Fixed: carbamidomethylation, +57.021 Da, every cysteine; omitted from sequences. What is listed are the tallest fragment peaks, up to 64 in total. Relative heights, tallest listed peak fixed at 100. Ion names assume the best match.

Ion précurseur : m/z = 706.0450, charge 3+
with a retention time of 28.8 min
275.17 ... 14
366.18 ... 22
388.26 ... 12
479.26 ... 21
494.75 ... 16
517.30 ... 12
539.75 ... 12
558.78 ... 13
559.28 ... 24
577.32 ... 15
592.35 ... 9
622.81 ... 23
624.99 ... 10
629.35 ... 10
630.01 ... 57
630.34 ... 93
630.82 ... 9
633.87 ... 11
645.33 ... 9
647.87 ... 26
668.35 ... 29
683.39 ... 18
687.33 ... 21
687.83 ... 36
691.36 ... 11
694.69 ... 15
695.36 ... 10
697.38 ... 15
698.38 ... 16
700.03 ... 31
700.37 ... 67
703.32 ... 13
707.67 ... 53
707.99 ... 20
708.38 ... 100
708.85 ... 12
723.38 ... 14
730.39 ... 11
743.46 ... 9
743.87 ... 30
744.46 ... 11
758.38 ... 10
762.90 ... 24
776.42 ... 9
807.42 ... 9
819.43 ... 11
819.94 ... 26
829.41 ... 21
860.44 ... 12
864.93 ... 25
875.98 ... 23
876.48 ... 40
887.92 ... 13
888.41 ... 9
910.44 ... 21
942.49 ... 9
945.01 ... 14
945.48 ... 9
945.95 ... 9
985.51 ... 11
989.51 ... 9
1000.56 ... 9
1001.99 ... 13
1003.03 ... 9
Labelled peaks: 275.17 is y2 +QK, 388.26 is y3 +I, 517.30 is y4 +E, 743.46 is y6 +LI, 1000.56 is y8 +QE, 697.38 is y11(2+) +HQQ, 762.90 is y12(2+) +M, 819.43 is y13(2+) +I, 875.98 is y14(2+) +L, 630.01 is y15(3+) +H, 668.35 is y16(3+) +D, 366.18 is b3 +IDH, 479.26 is b4 +L, 592.35 is b5 +I, 723.38 is b6 +M, 860.44 is b7 +H, 494.75 is b8(2+) +Q, 558.78 is b9(2+) +Q, 622.81 is b10(2+) +Q, 687.33 is b11(2+) +E, 743.87 is b12(2+) +L, 864.93 is b14(2+) +IE, 985.51 is b16(2+) +IQ, 700.03 is p-H2O(3+), 700.37 is p-NH3(3+), 630.34 is y15(3+) 13C, 876.48 is y14(2+) 13C
Best match: IDHLIMHQQQELIEIQK
Match probability: 0.99
Modifications: none; Molecular formula: C93H154N26O28S; Monoisotopic mass: 2115.1147 Da; Backbone bonds with an ion: 16 of 16; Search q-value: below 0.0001; Measured neutral mass: 2115.113 Da; Residues whose order the peaks leave open: none

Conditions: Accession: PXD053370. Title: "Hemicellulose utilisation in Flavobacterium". The analysed material came from Flavobacterium sp. F52. The sample: strain: DSM2064 (UW101); material: whole cells; medium: minimal A medium with xyloglucan. Digestion protease: trypsin. Mass spectrometer used: Orbitrap Fusion.